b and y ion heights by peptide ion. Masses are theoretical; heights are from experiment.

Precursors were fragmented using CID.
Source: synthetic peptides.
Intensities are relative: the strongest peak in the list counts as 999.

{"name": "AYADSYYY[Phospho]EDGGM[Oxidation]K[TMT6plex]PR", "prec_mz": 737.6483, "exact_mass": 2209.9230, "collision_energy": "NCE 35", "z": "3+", "peak_list": [[1321.430, 30, "b10"], [1134.578, 20, "y8"], [1077.360, 10, "b8"], [1070.450, 10, "y15++"], [1018.913, 60, "b15++"], [1005.535, 20, "y7"], [988.919, 999, "y14++"], [970.387, 80, "b14++"], [953.400, 689, "y13++"], [895.887, 599, "y12++"], [890.508, 80, "y6"], [852.371, 619, "y11++"], [834.330, 30, "b7"], [833.486, 40, "y5"], [776.465, 50, "y4"], [770.839, 799, "y10++"], [689.307, 619, "y9++"], [671.267, 210, "b6"], [629.430, 30, "y3"], [567.792, 110, "y8++"], [508.204, 90, "b5"], [503.271, 60, "y7++"], [445.758, 180, "y6++"], [421.172, 80, "b4"], [417.247, 50, "y5++"], [315.218, 10, "y3++"], [306.145, 70, "b3"], [272.172, 70, "y2"], [235.108, 90, "b2"]]}

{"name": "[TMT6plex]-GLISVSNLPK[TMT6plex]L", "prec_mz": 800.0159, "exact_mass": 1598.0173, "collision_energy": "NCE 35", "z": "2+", "peak_list": [[1312.840, 40, "y10"], [1199.756, 170, "y9"], [1110.672, 10, "b9"], [1086.672, 460, "y8"], [1013.619, 559, "b8"], [999.640, 170, "y7"], [900.535, 829, "b7"], [813.540, 170, "y5"], [786.492, 160, "b6"], [734.469, 420, "b10++"], [699.497, 430, "y4"], [656.924, 60, "y10++"], [600.392, 310, "b4"], [586.413, 999, "y3"], [543.840, 50, "y8++"], [513.360, 350, "b3"], [489.360, 40, "y2"], [400.276, 320, "b2"], [287.192, 90, "b1"]]}

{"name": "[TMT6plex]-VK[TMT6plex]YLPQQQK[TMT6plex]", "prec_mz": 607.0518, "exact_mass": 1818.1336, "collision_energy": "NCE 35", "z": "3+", "peak_list": [[1133.652, 22, "y7"], [1059.697, 22, "b5"], [970.588, 34, "y6"], [962.644, 236, "b4"], [857.504, 696, "y5"], [849.560, 79, "b3"], [760.451, 90, "y4"], [745.958, 90, "y8++"], [722.440, 135, "b8++"], [686.497, 56, "b2"], [658.411, 225, "b7++"], [632.393, 236, "y3"], [594.381, 292, "b6++"], [567.329, 90, "y7++"], [530.352, 101, "b5++"], [504.334, 202, "y2"], [485.798, 56, "y6++"], [481.826, 999, "b4++"], [429.256, 281, "y5++"], [425.284, 427, "b3++"], [380.729, 11, "y4++"], [376.276, 359, "y1"], [343.752, 67, "b2++"], [329.239, 45, "b1"]]}

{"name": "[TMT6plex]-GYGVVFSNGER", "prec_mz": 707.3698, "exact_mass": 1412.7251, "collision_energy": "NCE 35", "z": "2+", "peak_list": [[1239.621, 410, "b10"], [1127.548, 160, "y10"], [1110.578, 70, "b9"], [1053.557, 130, "b8"], [964.485, 360, "y9"], [939.514, 160, "b7"], [907.463, 80, "y8"], [852.482, 400, "b6"], [808.395, 300, "y7"], [606.345, 999, "b4"], [562.258, 120, "y5"], [507.276, 220, "b3"], [454.235, 30, "y8++"], [450.255, 170, "b2"], [361.183, 30, "y3"], [287.192, 140, "b1"]]}

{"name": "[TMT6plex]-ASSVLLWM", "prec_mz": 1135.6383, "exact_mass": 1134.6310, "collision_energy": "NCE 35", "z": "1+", "peak_list": [[986.587, 589, "b7"], [800.508, 999, "b6"], [687.424, 549, "b5"], [574.340, 220, "b4"], [475.271, 70, "b3"], [388.239, 20, "b2"]]}

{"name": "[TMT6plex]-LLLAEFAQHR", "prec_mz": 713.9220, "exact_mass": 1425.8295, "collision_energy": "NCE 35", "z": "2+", "peak_list": [[1252.725, 333, "b9"], [1115.666, 407, "b8"], [1084.590, 888, "y9"], [987.608, 185, "b7"], [971.506, 740, "y8"], [916.570, 222, "b6"], [858.422, 777, "y7"], [787.385, 296, "y6"], [769.502, 666, "b5"], [658.342, 703, "y5"], [640.460, 444, "b4"], [626.866, 185, "b9++"], [569.422, 592, "b3"], [511.274, 185, "y4"], [486.257, 185, "y8++"], [456.338, 666, "b2"], [440.236, 74, "y3"], [429.714, 74, "y7++"], [343.254, 999, "b1"], [312.178, 74, "y2"]]}

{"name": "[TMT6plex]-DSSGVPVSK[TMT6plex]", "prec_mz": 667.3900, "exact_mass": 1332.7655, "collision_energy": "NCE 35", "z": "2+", "peak_list": [[989.583, 120, "y8"], [958.504, 60, "b8"], [902.551, 70, "y7"], [871.472, 90, "b7"], [815.519, 80, "y6"], [772.404, 40, "b6"], [758.497, 40, "y5"], [675.351, 290, "b5"], [659.429, 999, "y4"], [576.283, 360, "b4"], [562.376, 40, "y3"], [519.261, 50, "b3"], [495.295, 20, "y8++"], [463.308, 190, "y2"], [451.779, 10, "y7++"], [432.229, 80, "b2"], [376.276, 130, "y1"], [345.197, 120, "b1"]]}

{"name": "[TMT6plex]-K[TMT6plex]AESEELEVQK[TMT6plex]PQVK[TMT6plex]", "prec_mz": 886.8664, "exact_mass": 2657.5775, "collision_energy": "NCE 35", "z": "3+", "peak_list": [[1601.879, 64, "b10"], [1526.967, 11, "y9"], [1473.820, 96, "b9"], [1413.883, 266, "y8"], [1374.752, 149, "b8"], [1284.840, 42, "y7"], [1245.709, 64, "b7"], [1185.772, 223, "y6"], [1142.162, 96, "b14++"], [1132.625, 96, "b6"], [1092.628, 117, "b13++"], [1057.713, 149, "y5"], [1036.586, 128, "y14++"], [1028.598, 11, "b12++"], [1003.582, 53, "b5"], [1001.067, 32, "y13++"], [980.072, 797, "b11++"], [936.546, 96, "y12++"], [874.540, 42, "b4"], [828.508, 191, "y10++"], [801.443, 149, "b10++"], [787.508, 149, "b3"], [763.987, 138, "y9++"], [737.414, 106, "b9++"], [707.445, 287, "y8++"], [700.456, 999, "y4"], [687.879, 393, "b8++"], [658.465, 32, "b2"], [642.924, 340, "y7++"], [623.358, 64, "b7++"], [603.403, 32, "y3"], [593.390, 96, "y6++"], [587.428, 106, "b1"], [566.816, 106, "b6++"], [529.360, 128, "y5++"], [502.295, 42, "b5++"], [475.344, 85, "y2"], [376.276, 181, "y1"]]}

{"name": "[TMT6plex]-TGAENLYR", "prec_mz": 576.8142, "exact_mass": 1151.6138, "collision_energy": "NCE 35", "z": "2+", "peak_list": [[978.509, 579, "b7"], [822.410, 460, "y7"], [815.446, 999, "b6"], [765.389, 70, "y6"], [702.362, 779, "b5"], [694.352, 70, "y5"], [588.319, 420, "b4"], [565.309, 500, "y4"], [459.276, 300, "b3"], [451.266, 60, "y3"], [388.239, 80, "b2"], [338.182, 120, "y2"], [331.218, 130, "b1"], [175.119, 170, "y1"]]}

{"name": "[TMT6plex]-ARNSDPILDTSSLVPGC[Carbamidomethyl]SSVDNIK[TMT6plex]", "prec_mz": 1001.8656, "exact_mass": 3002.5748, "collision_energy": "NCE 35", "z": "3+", "peak_list": [[1792.931, 37, "y15"], [1698.922, 162, "b14"], [1599.854, 25, "b13"], [1404.735, 75, "y11"], [1399.738, 12, "b11"], [1352.195, 12, "y23++"], [1314.661, 50, "b23++"], [1305.667, 999, "y10"], [1217.123, 62, "y21++"], [1211.658, 37, "b9"], [1208.614, 50, "y9"], [1201.097, 87, "b21++"], [1151.593, 25, "y8"], [1143.583, 37, "b20++"], [1116.093, 75, "y19++"], [1096.631, 25, "b8"], [1050.533, 25, "b18++"], [991.562, 37, "y7"], [983.547, 37, "b7"], [927.002, 75, "b16++"], [904.530, 50, "y6"], [898.491, 37, "b15++"], [870.463, 12, "b6"], [849.965, 799, "b14++"], [817.498, 37, "y5"], [802.929, 12, "y13++"], [800.431, 562, "b13++"], [773.410, 275, "b5"], [743.889, 175, "b12++"], [718.430, 62, "y4"], [702.871, 87, "y11++"], [700.373, 62, "b11++"], [658.383, 12, "b4"], [656.857, 37, "b10++"], [653.337, 275, "y10++"], [606.333, 262, "b9++"], [604.811, 50, "y9++"], [603.403, 137, "y3"], [576.300, 12, "y8++"], [571.351, 37, "b3"], [548.819, 25, "b8++"], [489.360, 37, "y2"], [457.308, 12, "b2"], [387.209, 125, "b5++"], [376.276, 62, "y1"], [359.718, 25, "y4++"]]}

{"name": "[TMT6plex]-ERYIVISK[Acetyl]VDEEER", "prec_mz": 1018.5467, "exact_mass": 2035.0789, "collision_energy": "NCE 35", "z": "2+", "peak_list": [[1861.974, 160, "b13"], [1732.932, 160, "b12"], [1677.881, 20, "y13"], [1603.889, 60, "b11"], [1521.780, 130, "y12"], [1474.847, 999, "b10"], [1359.820, 120, "b9"], [1358.716, 90, "y11"], [1260.751, 60, "b8"], [1245.632, 290, "y10"], [1146.564, 180, "y9"], [1090.646, 90, "b7"], [1033.480, 80, "y8"], [1003.614, 110, "b6"], [946.448, 130, "y7"], [931.491, 210, "b13++"], [890.530, 829, "b5"], [866.970, 70, "b12++"], [839.444, 360, "y13++"], [802.448, 90, "b11++"], [791.461, 70, "b4"], [776.342, 100, "y6"], [761.393, 10, "y12++"], [737.927, 280, "b10++"], [680.414, 50, "b9++"], [679.862, 20, "y11++"], [678.377, 60, "b3"], [677.274, 100, "y5"], [630.879, 40, "b8++"], [573.786, 20, "y9++"], [562.247, 679, "y4"], [545.827, 30, "b7++"], [515.314, 70, "b2"], [473.727, 80, "y7++"], [433.204, 90, "y3"], [359.213, 40, "b1"], [304.162, 90, "y2"]]}

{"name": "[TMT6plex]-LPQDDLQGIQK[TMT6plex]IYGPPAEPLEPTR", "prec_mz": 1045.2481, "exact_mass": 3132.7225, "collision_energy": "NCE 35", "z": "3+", "peak_list": [[1797.011, 20, "y14"], [1480.313, 30, "b23++"], [1439.753, 70, "y13"], [1396.245, 999, "y23++"], [1381.262, 200, "b21++"], [1347.719, 10, "y22++"], [1337.726, 30, "b10"], [1326.669, 220, "y12"], [1316.741, 20, "b20++"], [1283.689, 30, "y21++"], [1226.176, 320, "y20++"], [1211.673, 300, "b18++"], [1209.668, 40, "b9"], [1168.662, 360, "y19++"], [1163.605, 210, "y11"], [1147.151, 20, "b17++"], [1112.120, 30, "y18++"], [1106.584, 180, "y10"], [1096.584, 20, "b8"], [1063.107, 10, "b15++"], [1048.091, 10, "y17++"], [1019.580, 20, "y16++"], [1014.580, 120, "b14++"], [1009.531, 50, "y9"], [986.069, 270, "b13++"], [963.038, 60, "y15++"], [912.479, 20, "y8"], [911.504, 20, "b6"], [904.538, 150, "b12++"], [899.009, 60, "y14++"], [847.996, 210, "b11++"], [841.441, 20, "y7"], [798.419, 170, "b5"], [712.399, 250, "y6"], [683.393, 170, "b4"], [553.796, 10, "y10++"], [502.262, 10, "y4"], [373.219, 70, "y3"], [343.254, 100, "b1"]]}